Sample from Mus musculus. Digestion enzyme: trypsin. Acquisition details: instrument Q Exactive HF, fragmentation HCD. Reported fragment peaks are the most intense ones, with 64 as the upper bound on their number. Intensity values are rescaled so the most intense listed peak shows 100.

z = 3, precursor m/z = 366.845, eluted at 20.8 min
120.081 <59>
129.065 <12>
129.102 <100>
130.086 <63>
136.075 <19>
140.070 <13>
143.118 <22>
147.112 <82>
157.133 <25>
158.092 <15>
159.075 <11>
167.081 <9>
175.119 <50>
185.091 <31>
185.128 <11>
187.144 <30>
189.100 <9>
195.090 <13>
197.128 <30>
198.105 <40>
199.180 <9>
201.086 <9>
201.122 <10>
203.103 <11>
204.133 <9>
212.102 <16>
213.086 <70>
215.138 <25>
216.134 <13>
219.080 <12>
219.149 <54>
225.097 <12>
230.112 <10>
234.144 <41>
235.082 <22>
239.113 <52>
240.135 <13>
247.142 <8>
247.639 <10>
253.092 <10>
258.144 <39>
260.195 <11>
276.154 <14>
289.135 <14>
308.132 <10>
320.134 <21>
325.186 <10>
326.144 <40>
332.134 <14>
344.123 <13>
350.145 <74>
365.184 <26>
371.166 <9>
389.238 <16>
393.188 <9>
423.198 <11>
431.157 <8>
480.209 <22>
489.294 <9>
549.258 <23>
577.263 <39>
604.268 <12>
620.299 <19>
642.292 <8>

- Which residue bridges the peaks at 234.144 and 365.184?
  The spacing comes out at 131.040. That corresponds to methionine (M), residue mass 131.040.

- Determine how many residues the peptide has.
  10 residues long.

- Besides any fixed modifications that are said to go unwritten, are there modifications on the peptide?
  No modification to report.

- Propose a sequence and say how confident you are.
  THSPVPDMSK (0.99)

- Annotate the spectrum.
  129.102 -> y1-H2O, 130.086 -> y1-NH3, 147.112 -> y1, 212.102 -> b4^2+, 216.134 -> y2-H2O, 234.144 -> y2, 239.113 -> b2, 289.135 -> y5^2+, 308.132 -> b3-H2O, 326.144 -> b3, 365.184 -> y3, 423.198 -> b4, 431.157 -> internal-PDMS, 480.209 -> y4, 577.263 -> y5

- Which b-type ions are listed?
  b2, b3 and b4.